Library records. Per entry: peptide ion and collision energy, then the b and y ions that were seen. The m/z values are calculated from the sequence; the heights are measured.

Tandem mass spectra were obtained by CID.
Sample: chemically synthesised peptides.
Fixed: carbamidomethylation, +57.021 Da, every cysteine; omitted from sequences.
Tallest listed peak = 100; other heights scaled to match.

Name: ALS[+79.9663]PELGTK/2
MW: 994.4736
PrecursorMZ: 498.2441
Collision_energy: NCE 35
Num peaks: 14
185.128 10 b2
248.160 1 y2
305.182 6 y3
322.684 1 y6^2
352.127 21 b3
406.184 2 y7^2
418.266 6 y4
449.180 100 b4
462.726 9 y8^2
547.309 2 y5
578.222 3 b5
644.361 32 y6
691.306 1 b6
811.360 36 y7

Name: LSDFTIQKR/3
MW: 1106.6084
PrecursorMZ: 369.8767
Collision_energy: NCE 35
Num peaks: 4
201.123 7 b2
396.740 9 y6^2
454.253 68 y7^2
497.769 100 y8^2

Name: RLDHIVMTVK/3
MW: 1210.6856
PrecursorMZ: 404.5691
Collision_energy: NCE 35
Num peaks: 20
147.113 8 y1
239.638 1 y4^2
246.181 2 y2
261.643 31 b4^2
289.173 2 y5^2
318.185 41 b5^2
345.715 22 y6^2
347.229 7 y3
367.719 25 b6^2
385.219 22 b3
414.244 6 y7^2
433.239 11 b7^2
478.269 40 y4
483.763 14 b8^2
522.278 100 b4
533.297 5 b9^2
577.338 99 y5
635.362 9 b5
690.422 15 y6
734.431 4 b6

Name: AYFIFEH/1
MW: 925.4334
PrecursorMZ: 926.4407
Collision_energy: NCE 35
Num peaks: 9
285.119 5 y2
382.176 58 b3
432.188 58 y3
495.260 35 b4
545.272 39 y4
642.329 42 b5
692.340 51 y5
771.371 100 b6
855.404 15 y6

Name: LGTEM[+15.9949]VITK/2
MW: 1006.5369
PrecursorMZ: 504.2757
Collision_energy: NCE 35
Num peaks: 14
171.113 10 b2
248.160 60 y2
272.160 10 b3
361.245 20 y3
401.203 20 b4
419.223 100 y7^2
447.734 30 y8^2
460.313 20 y4
607.348 40 y5
736.391 40 y6
760.391 40 b7
837.439 40 y7
861.439 30 b8
894.460 60 y8